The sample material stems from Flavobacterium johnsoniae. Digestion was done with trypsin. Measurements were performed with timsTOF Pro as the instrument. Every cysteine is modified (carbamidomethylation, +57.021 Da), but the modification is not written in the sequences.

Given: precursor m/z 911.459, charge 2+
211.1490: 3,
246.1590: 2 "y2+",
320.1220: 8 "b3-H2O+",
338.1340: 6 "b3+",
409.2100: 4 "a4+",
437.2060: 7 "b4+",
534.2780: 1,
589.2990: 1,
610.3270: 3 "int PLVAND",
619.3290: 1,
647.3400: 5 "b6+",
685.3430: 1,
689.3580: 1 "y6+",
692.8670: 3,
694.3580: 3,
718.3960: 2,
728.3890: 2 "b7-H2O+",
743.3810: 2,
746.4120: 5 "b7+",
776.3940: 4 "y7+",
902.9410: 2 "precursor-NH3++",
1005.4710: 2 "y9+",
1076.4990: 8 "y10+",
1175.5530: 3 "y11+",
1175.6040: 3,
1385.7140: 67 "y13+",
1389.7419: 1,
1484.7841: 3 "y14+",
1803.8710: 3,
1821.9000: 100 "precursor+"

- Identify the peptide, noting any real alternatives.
  * SSYVPLVANDSAEN[Deamidated]KAR (85%)

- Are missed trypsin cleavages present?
  1, located after K15.

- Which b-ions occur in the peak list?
  b3, b4, b6 and b7.

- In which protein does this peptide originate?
  Chemotaxis protein MotB (SAMN05444388_11065, A0A1M5SNU0), residues 233 to 249.

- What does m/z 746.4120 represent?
  At m/z 746.4120: b7+, corresponding to the first 7 residues (SSYVPLV), charge 1+.